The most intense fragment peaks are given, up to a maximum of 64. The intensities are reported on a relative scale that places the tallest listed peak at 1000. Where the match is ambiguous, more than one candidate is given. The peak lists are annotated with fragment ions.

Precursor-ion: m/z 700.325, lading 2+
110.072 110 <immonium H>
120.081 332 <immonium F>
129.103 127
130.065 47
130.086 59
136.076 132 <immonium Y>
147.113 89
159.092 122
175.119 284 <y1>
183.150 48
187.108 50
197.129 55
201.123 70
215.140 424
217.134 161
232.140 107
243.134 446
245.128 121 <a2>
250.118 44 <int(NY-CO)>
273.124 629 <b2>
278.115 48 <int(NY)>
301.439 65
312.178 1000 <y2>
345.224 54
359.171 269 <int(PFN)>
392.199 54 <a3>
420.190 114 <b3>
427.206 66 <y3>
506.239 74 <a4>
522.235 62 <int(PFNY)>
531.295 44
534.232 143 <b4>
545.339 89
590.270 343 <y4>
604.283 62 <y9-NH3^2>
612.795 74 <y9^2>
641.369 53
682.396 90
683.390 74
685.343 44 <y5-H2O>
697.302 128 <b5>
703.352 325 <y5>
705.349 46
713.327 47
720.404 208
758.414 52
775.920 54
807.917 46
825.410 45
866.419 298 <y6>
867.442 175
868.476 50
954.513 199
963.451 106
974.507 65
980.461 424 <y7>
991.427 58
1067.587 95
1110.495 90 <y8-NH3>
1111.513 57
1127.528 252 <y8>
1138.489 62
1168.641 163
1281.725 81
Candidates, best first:
* (fo)-FPFNYIYDHR (85%)
Elemental formula: C68H86N16O17
Calculated monoisotopic mass: 1398.6357 Da
Share of listed intensity explained: 59%
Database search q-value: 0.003
Organism: Danio rerio
Measured neutral mass: 1398.635 Da
Residues the ladder does not order: none

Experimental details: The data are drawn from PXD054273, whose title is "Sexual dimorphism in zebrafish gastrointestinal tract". The sample under study is from Danio rerio. Enzyme: trypsin. The mass spectrometer used was Q Exactive HF, with HCD as the fragmentation method.